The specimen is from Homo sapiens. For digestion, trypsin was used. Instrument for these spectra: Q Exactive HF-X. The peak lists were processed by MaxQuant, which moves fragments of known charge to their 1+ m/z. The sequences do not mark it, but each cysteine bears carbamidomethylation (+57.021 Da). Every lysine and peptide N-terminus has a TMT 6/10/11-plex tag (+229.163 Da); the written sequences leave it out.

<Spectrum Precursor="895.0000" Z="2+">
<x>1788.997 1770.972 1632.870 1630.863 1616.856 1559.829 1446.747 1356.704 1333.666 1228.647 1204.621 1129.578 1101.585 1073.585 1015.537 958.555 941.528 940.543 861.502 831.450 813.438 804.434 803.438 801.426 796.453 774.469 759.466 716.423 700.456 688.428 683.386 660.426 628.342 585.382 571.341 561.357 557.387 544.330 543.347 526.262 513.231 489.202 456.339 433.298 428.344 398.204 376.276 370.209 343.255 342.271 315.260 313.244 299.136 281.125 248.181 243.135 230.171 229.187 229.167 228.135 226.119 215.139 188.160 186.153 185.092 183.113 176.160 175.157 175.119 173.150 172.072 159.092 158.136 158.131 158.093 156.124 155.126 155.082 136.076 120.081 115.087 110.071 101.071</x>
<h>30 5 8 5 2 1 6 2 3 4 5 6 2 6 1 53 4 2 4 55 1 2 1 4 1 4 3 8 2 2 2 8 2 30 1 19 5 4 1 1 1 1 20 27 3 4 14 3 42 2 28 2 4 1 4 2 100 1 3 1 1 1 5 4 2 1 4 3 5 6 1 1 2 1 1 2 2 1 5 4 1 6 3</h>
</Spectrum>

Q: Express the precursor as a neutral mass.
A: Evaluating 2 × (m/z − 1.00728) gives 1787.985 Da.

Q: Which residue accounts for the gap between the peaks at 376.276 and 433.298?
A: Peak-to-peak difference 57.022; matches glycine (G), residue mass 57.021.

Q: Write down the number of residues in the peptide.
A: It contains 12 residues.

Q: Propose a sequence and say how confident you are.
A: ILEMDPSNVQGK (99%)

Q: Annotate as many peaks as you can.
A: 101.071 -> immonium Q, 185.092 -> internal PS, 215.139 -> internal LE-CO, 228.135 -> internal VQ, 230.171 -> cleaved tag, 243.135 -> internal LE, 281.125 -> internal PSN-H2O, 299.136 -> internal PSN, 315.260 -> a1, 343.255 -> b1, 376.276 -> y1, 398.204 -> internal PSNV, 428.344 -> a2, 433.298 -> y2, 456.339 -> b2, 489.202 -> internal LEMD, 526.262 -> internal PSNVQ, 543.347 -> y3-H2O, 544.330 -> y3-NH3, 557.387 -> a3, 561.357 -> y3, 585.382 -> b3, 660.426 -> y4, 688.428 -> a4, 716.423 -> b4, 774.469 -> y5, 813.438 -> b5-H2O, 831.450 -> b5, 861.502 -> y6, 940.543 -> y7-H2O, 941.528 -> y7-NH3, 958.555 -> y7, 1015.537 -> b7, 1073.585 -> y8, 1101.585 -> a8, 1129.578 -> b8, 1204.621 -> y9, 1228.647 -> b9, 1333.666 -> y10, 1356.704 -> b10, 1446.747 -> y11, 1788.997 -> prec